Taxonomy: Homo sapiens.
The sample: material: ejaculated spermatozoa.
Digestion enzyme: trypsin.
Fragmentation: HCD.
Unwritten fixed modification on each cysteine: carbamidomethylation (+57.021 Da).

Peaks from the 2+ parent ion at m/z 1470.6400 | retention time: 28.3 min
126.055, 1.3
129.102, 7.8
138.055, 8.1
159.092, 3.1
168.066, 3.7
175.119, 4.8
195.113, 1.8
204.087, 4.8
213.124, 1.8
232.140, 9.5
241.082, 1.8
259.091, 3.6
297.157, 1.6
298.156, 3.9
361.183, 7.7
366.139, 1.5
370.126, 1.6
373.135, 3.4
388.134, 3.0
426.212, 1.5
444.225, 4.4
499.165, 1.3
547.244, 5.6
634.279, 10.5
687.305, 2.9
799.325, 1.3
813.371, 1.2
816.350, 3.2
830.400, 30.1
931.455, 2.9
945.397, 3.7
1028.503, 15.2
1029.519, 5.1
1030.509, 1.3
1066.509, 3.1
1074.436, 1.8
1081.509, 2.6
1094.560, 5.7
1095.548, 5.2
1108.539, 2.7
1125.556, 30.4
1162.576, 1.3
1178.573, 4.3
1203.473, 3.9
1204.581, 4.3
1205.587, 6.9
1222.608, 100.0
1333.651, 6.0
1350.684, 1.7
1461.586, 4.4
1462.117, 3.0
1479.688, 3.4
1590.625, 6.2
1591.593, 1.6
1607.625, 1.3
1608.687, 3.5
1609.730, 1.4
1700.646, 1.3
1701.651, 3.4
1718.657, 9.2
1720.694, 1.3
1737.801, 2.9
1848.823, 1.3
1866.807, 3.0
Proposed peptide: KWENEEEEEEEEQPPPTPVSGEEGR (secure)
PTMs: none | Precursor mass error: +2.5 ppm | From protein: Voltage-gated hydrogen channel 1 (HVCN1, Q96D96) | Protein positions: 44-68 | Species: Homo sapiens | Neutral mass: 2939.265 Da | Stretches of unproven order: K1-E3, N4-E5, P18-V19, G21-E22
Peak annotations:
mz,ion
175.119,y1
232.140,y2
361.183,y3
547.244,y5
634.279,y6
830.400,y8
931.455,y9
1028.503,y10
1125.556,y11
1222.608,y12
1350.684,y13
1479.688,y14
1737.801,y16
1866.807,y17
444.225,b3
687.305,b5
816.350,b6
945.397,b7
1074.436,b8
1203.473,b9
1461.586,b11
1590.625,b12
1718.657,b13
813.371,y8-17
1108.539,y11-17
1204.581,y12-18
1205.587,y12-17
1333.651,y13-17
1848.823,y17-18
298.156,b2-17
426.212,b3-18
799.325,b6-17
1700.646,b13-18
1701.651,b13-17
1462.117,precursor-17^2
195.113,internal PP
241.082,internal EE-18
259.091,internal EE
370.126,internal EEE-18
373.135,internal ENE
388.134,internal EEE
159.092,imm(W)